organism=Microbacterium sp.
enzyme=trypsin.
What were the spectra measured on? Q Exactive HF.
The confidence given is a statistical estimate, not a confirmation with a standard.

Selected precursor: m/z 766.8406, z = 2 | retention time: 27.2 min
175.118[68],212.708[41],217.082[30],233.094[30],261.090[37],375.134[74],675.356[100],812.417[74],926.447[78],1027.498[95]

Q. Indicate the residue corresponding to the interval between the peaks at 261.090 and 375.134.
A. A gap of 114.044 fits asparagine (N), residue mass 114.043.

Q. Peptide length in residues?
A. A total of 13 residues.

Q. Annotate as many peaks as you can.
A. y1 175.118; y6 675.356; y7 812.417; y8 926.447; y9 1027.498; b2 261.090; b3 375.134; a2 233.094

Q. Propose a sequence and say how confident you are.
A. MENMTNHGTGWVR 0.99

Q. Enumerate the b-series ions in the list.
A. b2 and b3.

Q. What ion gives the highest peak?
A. The peak at m/z 675.356 belongs to y6, i.e. the last 6 residues (GTGWVR), charge 1+.